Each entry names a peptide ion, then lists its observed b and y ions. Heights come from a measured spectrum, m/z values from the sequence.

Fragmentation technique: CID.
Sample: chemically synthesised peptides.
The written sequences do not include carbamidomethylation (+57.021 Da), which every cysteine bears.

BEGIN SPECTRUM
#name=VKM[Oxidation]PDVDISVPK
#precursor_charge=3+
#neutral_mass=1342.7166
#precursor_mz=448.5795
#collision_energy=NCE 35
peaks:
147.113 2% <y1> / 172.121 1% <y3²⁺>
188.107 1% <b3²⁺> / 228.171 6% <b2>
244.166 23% <y2> / 272.179 8% <y5²⁺>
294.147 26% <b5²⁺> / 329.692 28% <y6²⁺>
343.234 29% <y3> / 343.681 29% <b6²⁺>
375.206 6% <b3> / 379.226 10% <y7²⁺>
401.194 38% <b7²⁺> / 430.266 100% <y4>
436.740 12% <y8²⁺> / 457.736 10% <b8²⁺>
472.259 1% <b4> / 485.266 13% <y9²⁺>
501.252 4% <b9²⁺> / 543.350 40% <y5>
558.784 28% <y10²⁺> / 587.286 24% <b5>
599.313 1% <b11²⁺> / 622.831 44% <y11²⁺>
658.377 52% <y6> / 686.354 13% <b6>
757.445 10% <y7> / 801.381 24% <b7>
872.472 1% <y8> / 914.465 1% <b8>
969.525 1% <y9> / 1001.497 1% <b9>
1100.566 1% <b10> / 1116.561 1% <y10>
END SPECTRUM

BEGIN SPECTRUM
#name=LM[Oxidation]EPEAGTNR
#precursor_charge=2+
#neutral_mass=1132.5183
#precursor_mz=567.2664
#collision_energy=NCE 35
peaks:
175.119 1% <y1> / 261.127 22% <b2>
289.162 2% <y2> / 324.159 1% <y6²⁺>
372.685 3% <y7²⁺> / 390.169 37% <b3>
390.210 37% <y3> / 437.207 2% <y8²⁺>
447.231 13% <y4> / 487.222 1% <b4>
510.724 11% <y9²⁺> / 518.268 12% <y5>
616.265 4% <b5> / 647.311 3% <y6>
687.302 6% <b6> / 744.323 100% <b7>
744.363 100% <y7> / 845.371 1% <b8>
873.406 71% <y8> / 959.414 1% <b9>
1020.441 1% <y9>
END SPECTRUM

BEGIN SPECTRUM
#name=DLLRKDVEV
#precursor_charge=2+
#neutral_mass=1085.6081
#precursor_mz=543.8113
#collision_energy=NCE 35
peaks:
229.118 52% <b2> / 247.129 7% <y2>
295.163 1% <y5²⁺> / 342.202 7% <b3>
346.197 3% <y3> / 371.216 11% <b6²⁺>
373.214 2% <y6²⁺> / 420.751 16% <b7²⁺>
429.756 22% <y7²⁺> / 461.224 2% <y4>
485.272 100% <b8²⁺> / 486.298 85% <y8²⁺>
498.303 19% <b4> / 589.319 5% <y5>
626.398 13% <b5> / 741.425 68% <b6>
745.420 9% <y6> / 840.494 45% <b7>
858.504 12% <y7> / 969.536 5% <b8>
971.588 1% <y8>
END SPECTRUM

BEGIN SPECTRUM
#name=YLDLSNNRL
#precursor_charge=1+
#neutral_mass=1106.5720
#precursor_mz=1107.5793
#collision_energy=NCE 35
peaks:
392.182 1% <b3> / 402.246 1% <y3>
505.266 1% <b4> / 516.289 1% <y4>
592.298 1% <b5> / 603.321 20% <y5>
706.341 1% <b6> / 716.405 100% <y6>
820.384 1% <b7> / 831.432 5% <y7>
944.516 1% <y8> / 976.485 10% <b8>
END SPECTRUM

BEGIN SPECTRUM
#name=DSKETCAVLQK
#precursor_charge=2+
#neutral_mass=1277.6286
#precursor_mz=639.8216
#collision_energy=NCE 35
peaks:
203.066 1% <b2> / 275.171 3% <y2>
281.129 1% <b5²⁺> / 331.161 4% <b3>
359.699 1% <y6²⁺> / 361.145 1% <b6²⁺>
388.255 15% <y3> / 396.663 1% <b7²⁺>
410.223 1% <y7²⁺> / 446.197 2% <b8²⁺>
460.204 12% <b4> / 474.745 1% <y8²⁺>
487.324 7% <y4> / 538.792 36% <y9²⁺>
558.361 7% <y5> / 561.251 5% <b5>
566.769 2% <b10²⁺> / 582.308 100% <y10²⁺>
718.392 11% <y6> / 721.282 3% <b6>
792.319 3% <b7> / 819.439 38% <y7>
891.388 13% <b8> / 948.482 38% <y8>
1004.472 10% <b9> / 1076.577 1% <y9>
1132.530 11% <b10>
END SPECTRUM

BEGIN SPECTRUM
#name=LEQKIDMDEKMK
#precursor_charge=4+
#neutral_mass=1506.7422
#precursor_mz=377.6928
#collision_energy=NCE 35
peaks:
136.088 1% <y3³⁺> / 147.113 6% <y1>
179.102 1% <y4³⁺> / 203.628 3% <y3²⁺>
217.444 3% <y5³⁺> / 243.134 30% <b2>
261.124 1% <y6³⁺> / 268.149 77% <y4²⁺>
278.153 5% <y2> / 325.663 3% <y5²⁺>
337.161 7% <y8³⁺> / 364.203 5% <b6²⁺>
371.193 7% <b3> / 391.183 17% <y6²⁺>
406.248 2% <y3> / 410.873 5% <b10³⁺>
422.546 46% <y10³⁺> / 429.723 2% <b7²⁺>
448.696 12% <y7²⁺> / 454.553 4% <b11³⁺>
465.560 14% <y11³⁺> / 487.237 100% <b8²⁺>
499.287 2% <b4> / 505.238 7% <y8²⁺>
535.291 3% <y4> / 569.286 3% <y9²⁺>
612.372 2% <b5> / 615.805 2% <b10²⁺>
633.315 1% <y10²⁺> / 650.318 3% <y5>
681.326 1% <b11²⁺> / 727.398 3% <b6>
781.358 1% <y6> / 858.439 1% <b7>
896.385 1% <y7> / 973.466 1% <b8>
1009.469 1% <y8> / 1102.509 1% <b9>
END SPECTRUM

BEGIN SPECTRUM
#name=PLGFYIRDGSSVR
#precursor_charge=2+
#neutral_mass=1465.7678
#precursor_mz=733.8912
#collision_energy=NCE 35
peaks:
211.144 1% <b2> / 268.166 5% <b3>
274.187 2% <y2> / 361.219 2% <y3>
415.234 4% <b4> / 424.245 1% <b7²⁺>
445.246 2% <y8²⁺> / 448.251 2% <y4>
505.273 94% <y5> / 510.269 1% <b9²⁺>
526.778 2% <y9²⁺> / 578.297 6% <b5>
597.301 2% <b11²⁺> / 600.312 4% <y10²⁺>
620.300 19% <y6> / 628.823 11% <y11²⁺>
646.835 4% <b12²⁺> / 685.365 7% <y12²⁺>
691.381 6% <b6> / 776.401 2% <y7>
847.482 11% <b7> / 889.485 1% <y8>
962.509 100% <b8> / 1019.531 2% <b9>
1052.548 1% <y9> / 1106.563 8% <b10>
1193.595 5% <b11> / 1199.617 1% <y10>
1256.638 1% <y11> / 1292.663 20% <b12>
1369.722 1% <y12>
END SPECTRUM